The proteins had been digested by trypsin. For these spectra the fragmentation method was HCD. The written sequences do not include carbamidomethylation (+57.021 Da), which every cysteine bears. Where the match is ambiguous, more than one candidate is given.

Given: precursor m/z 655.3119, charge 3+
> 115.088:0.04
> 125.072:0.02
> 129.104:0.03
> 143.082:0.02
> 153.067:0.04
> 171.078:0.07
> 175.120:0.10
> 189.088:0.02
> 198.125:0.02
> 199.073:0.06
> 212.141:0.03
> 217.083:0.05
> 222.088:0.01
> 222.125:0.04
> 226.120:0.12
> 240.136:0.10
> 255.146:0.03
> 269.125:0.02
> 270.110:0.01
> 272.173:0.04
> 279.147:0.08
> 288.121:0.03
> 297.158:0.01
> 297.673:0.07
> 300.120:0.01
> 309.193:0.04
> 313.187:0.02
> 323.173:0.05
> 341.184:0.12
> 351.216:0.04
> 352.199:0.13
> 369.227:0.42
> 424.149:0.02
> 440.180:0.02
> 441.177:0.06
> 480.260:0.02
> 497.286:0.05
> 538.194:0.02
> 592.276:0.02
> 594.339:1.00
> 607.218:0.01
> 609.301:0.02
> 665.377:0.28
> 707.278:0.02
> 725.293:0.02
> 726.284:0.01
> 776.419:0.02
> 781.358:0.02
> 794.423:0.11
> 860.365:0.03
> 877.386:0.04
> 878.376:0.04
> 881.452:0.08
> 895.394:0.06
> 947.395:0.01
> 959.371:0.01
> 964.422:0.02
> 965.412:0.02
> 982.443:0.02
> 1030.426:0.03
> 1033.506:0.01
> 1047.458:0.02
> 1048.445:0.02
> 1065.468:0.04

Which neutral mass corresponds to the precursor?
Using (m/z − 1.00728) × 3, the mass is 1962.914 Da.

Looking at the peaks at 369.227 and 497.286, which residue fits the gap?
Peak-to-peak difference 128.059; matches glutamine (Q), residue mass 128.059.

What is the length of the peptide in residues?
Number of residues: 20.

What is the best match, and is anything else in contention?
[-17.0265]-QKTPGNGDGGSTSEAPQPPR
Certainty: 99%

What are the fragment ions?
  175.120 y1
  272.173 y2
  369.227 y3
  497.286 y4
  594.339 y5
  297.673 y5++
  665.377 y6
  794.423 y7
  881.452 y8
  240.136 b2
  341.184 b3
  609.301 b6
  781.358 b8
  895.394 b10
  255.146 y2-NH3
  351.216 y3-H2O
  352.199 y3-NH3
  480.260 y4-NH3
  222.125 b2-H2O
  323.173 b3-H2O
  592.276 b6-NH3
  877.386 b10-H2O
  878.376 b10-NH3
  964.422 b11-H2O
  1065.468 b12-H2O
  212.141 a2
  313.187 a3
  171.078 internal ST-H2O
  189.088 internal ST
  198.125 internal PQ-CO
  199.073 internal SE-H2O
  217.083 internal SE
  226.120 internal PQ
  269.125 internal PGN
  270.110 internal SEA-H2O
  288.121 internal SEA
  297.158 internal APQ
  441.177 internal PGNGD

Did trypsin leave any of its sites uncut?
1 missed: after K2.